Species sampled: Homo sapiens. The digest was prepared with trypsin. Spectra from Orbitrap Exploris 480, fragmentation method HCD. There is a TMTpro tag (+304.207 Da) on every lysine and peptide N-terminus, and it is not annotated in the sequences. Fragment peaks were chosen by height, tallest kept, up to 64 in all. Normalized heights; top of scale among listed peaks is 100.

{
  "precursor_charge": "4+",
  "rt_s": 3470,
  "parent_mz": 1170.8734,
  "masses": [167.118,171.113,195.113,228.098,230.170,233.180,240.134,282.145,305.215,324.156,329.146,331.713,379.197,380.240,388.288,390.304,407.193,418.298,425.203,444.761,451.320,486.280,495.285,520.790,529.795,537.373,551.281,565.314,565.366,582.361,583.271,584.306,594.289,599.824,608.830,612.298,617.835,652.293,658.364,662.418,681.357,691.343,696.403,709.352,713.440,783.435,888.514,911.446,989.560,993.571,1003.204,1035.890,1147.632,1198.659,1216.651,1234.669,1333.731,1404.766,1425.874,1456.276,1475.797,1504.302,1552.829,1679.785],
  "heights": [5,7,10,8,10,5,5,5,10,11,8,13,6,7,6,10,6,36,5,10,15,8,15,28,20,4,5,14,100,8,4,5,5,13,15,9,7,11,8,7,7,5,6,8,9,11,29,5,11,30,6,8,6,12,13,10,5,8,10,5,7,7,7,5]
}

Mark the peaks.
451.320 (y1 +K), 582.361 (y2 +M), 696.403 (y3 +N), 783.435 (y4 +S), 993.571 (y6 +PL), 1425.874 (y7 +K), 713.440 (y7(2+)), 1198.659 (y18(2+)), 1504.302 (y25(2+)), 1003.204 (y25(3+)), 1552.829 (y26(2+) +P), 418.298 (b1 +I), 565.366 (b2 +F), 662.418 (b3 +P), 888.514 (b5 +PE), 989.560 (b6 +T), 1147.632 (b8 +SA), 1234.669 (b9 +S), 1333.731 (b10 +V), 1404.766 (b11 +A), 1475.797 (b12 +A), 1216.651 (b9-H2O), 390.304 (a1), 537.373 (a2), 167.118 (internal PP-CO), 171.113 (internal VA), 195.113 (internal PP), 240.134 (internal APA), 282.145 (internal PPS), 324.156 (internal PPE), 379.197 (internal PPPS), 425.203 (internal PPET), 551.281 (internal PPPSTA), 583.271 (internal PPETSA), 305.215 (whole tag)

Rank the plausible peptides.
IFPPETSASVAATPPPSTASAPAAVNSSASADKPLSNMK, confident

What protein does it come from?
Poly [ADP-ribose] polymerase 1 (PARP1, P09874), residues 356 to 394.

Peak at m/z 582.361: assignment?
The signal at m/z 582.361 is annotated y2: the last 2 residues (MK), charge 1+.

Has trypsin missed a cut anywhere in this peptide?
None were missed.

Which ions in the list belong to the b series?
b1, b2, b3, b5, b6, b8, b9, b10, b11 and b12.